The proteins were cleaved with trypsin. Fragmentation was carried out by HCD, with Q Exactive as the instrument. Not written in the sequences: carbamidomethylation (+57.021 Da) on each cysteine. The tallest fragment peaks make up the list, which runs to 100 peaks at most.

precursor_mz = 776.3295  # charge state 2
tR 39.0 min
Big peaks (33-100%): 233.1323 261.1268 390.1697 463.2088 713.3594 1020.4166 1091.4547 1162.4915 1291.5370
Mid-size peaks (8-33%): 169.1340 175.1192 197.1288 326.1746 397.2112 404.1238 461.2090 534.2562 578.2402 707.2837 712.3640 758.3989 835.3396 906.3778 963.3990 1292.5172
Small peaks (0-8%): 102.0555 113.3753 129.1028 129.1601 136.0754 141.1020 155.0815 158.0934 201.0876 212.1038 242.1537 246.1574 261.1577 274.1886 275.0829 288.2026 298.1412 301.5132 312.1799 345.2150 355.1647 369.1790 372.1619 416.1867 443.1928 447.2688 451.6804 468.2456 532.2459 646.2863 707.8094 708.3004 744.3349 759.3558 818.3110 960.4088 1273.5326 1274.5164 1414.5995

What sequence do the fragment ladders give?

Precursor: m/z 776.3295; charge: 2+; neutral mass: 1550.644 Da.

y ions in order from the C-terminus, measured from water plus a proton (19.018):
y1 175.1192: +156.1014 = R
y2 246.1574: +71.0382 = A
y4 463.2088: +217.0514 = possibly C(+57.02) + G
y5 578.2402: +115.0314 = maybe D
y6 707.2837: +129.0435 = E
y7 835.3396: +128.0559 = Q
y8 906.3778: +71.0382 = A
y9 963.3990: +57.0212 = G
y10 1020.4166: +57.0176 = G
y11 1091.4547: +71.0381 = A
y12 1162.4915: +71.0368 = A
y13 1291.5370: +129.0455 = E
From the end of the y ladder to the whole peptide (MH+): 260.11 = possibly L/I + M(+15.99), or P + Y

We read the b series from the N-terminus, starting from a proton (1.007):
b2 261.1268: +260.1195 = possibly L/I + M(+15.99), or P + Y
b3 390.1697: +129.0429 = E
b4 461.2090: +71.0393 = A
b5 532.2459: +71.0369 = A
b 646.2863: +114.0404 = maybe N, or G + G

Result: [260.1195 Da]EAAGGAQE[115.0314 Da][217.0514 Da]AR, incomplete where a mass is shown.

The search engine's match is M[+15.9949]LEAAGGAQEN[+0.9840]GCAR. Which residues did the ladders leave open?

M[+15.9949]L weighs 260.119, for the gap of 260.1195.
N[+0.9840] weighs 115.027, for the gap of 115.0314.
GC[+57.0215] weighs 217.052, for the gap of 217.0514.
The peptide's calculated mass is 1550.645 Da.

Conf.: 99%
Peak identities: 1020.42 [y(10)], 233.13 [a(2)], 1091.45 [y(11)], 1162.49 [y(12)], 261.13 [b(2)], 390.17 [b(3)], 1291.54 [y(13)], 463.21 [y(4)], 963.40 [y(9)], 175.12 [y(1)], 461.21 [b(4)], 835.34 [y(7)], 906.38 [y(8)], 197.13 [b(2)-CH4SO], 578.24 [y(5)], 707.28 [y(6)], 397.21 [b(4)-CH4SO], 326.17 [b(3)-CH4SO], 404.12 [internal N[+0.9840]GCA], 532.25 [b(5)], 744.33 [p-CH4SO 2+], 1273.53 [y(13)-H2O], 102.06 [E immonium], 468.25 [b(5)-CH4SO], 158.09 [y(1)-NH3], 201.09 [internal EA], 1274.52 [y(13)-NH3], 443.19 [b(4)-H2O], 818.31 [y(7)-NH3], 646.29 [b(7)], 246.16 [y(2)], 372.16 [b(3)-H2O]